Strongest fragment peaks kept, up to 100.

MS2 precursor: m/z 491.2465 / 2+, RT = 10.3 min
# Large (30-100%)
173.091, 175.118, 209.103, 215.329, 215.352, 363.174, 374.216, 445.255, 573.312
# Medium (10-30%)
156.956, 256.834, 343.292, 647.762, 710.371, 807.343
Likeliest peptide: EAAHQAAQR
How sure: 99%
Modifications: none; Formula: C39H64N16O14; Theoretical neutral mass: 980.4788 Da; Error: -0.3 ppm; Bond coverage: 5 of 8; Neutral mass: 980.478 Da; Order not fixed by the main ion series: E1-A3, A7-Q8
Assigned peaks: 573.312 is y5 | 445.255 is y4 | 175.118 is y1 | 374.216 is y3 | 173.091 is a2 | 209.103 is internal-AH | 710.371 is y6

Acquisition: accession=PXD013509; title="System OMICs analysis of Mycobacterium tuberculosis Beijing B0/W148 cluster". The sample originates from Mycobacterium tuberculosis. The sample: material: cells; medium: Middlebrook 7H9 with OADC; extract: whole-cell lysate, in-gel trypsin digest. Proteins were cut into peptides with trypsin. Instrument used: Q Exactive.